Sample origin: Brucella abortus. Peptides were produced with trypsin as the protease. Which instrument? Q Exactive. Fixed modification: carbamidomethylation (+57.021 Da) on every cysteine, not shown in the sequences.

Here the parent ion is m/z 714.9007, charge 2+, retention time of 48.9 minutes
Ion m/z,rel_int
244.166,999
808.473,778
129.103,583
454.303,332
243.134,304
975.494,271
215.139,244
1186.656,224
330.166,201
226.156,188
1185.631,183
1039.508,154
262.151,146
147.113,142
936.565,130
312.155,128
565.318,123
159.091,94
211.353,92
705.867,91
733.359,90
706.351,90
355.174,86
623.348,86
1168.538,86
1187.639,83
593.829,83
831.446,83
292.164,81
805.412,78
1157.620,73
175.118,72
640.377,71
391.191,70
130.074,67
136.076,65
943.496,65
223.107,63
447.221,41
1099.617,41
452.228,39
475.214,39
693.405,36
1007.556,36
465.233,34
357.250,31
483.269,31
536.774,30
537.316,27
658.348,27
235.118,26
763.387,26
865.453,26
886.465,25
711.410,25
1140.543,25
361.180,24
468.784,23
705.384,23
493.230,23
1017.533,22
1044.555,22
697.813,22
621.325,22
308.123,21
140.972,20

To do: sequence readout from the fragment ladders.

The neutral mass is 1427.787 Da for the 2+ precursor at m/z 714.9007.

From a start of water plus a proton (19.018), the y ions read from the C-terminal end:
y1 147.113: +128.095 = K
y2 244.166: +97.053 = P
y3 357.250: +113.084 = L/I
y4 454.303: +97.053 = P
y5 640.377: +186.074 = W
y6 711.410: +71.033 = A
y7 808.473: +97.063 = P
y8 936.565: +128.092 = K
y9 1099.617: +163.052 = Y
y10 1186.656: +87.039 = S
The gap from the last y ion to the whole peptide (MH+) is 242.14, which corresponds to a gap (could be E + L/I, or K + N, in either order)

We read the b series from the N-terminus, starting from a proton (1.007):
b2 243.134: +242.127 = a gap (could be E + L/I, or K + N, in either order)
b3 330.166: +87.032 = S
b4 493.230: +163.064 = Y
b5 621.325: +128.095 = K
b 975.494: +354.169 = unidentified residues
b 1185.631: +210.137 = a gap (could be L/I + P, in either order)
Gap from the last b ion to MH+ - H2O: 225.15 = a gap (could be K + P, in either order)

Combined: <gap 242.127>SYKPAWPLPK. These steps give only the mass of each gap. Each L may be isoleucine.

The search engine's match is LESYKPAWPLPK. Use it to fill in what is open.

LE accounts for the 242.127 gap (calc. 242.127).
Calculated mass 1427.781 Da; observed 1427.787 Da.

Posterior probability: 99%
Peaks accounted for: 129.103 -> y1-H2O | 136.076 -> imm(Y) | 147.113 -> y1 | 159.091 -> imm(W) | 215.139 -> a2 | 226.156 -> y2-H2O | 243.134 -> b2 | 244.166 -> y2 | 292.164 -> int YK | 312.155 -> b3-H2O | 330.166 -> b3 | 355.174 -> int PAW | 357.250 -> y3 | 452.228 -> int PAWP | 454.303 -> y4 | 465.233 -> a4 | 468.784 -> y8++ | 475.214 -> b4-H2O | 483.269 -> int KPAW | 493.230 -> b4 | 536.774 -> b9++ | 593.829 -> y10++ | 621.325 -> b5 | 623.348 -> y5-NH3 | 640.377 -> y5 | 658.348 -> y11++ | 711.410 -> y6 | 808.473 -> y7 | 936.565 -> y8 | 975.494 -> b8 | 1099.617 -> y9 | 1185.631 -> b10 | 1186.656 -> y10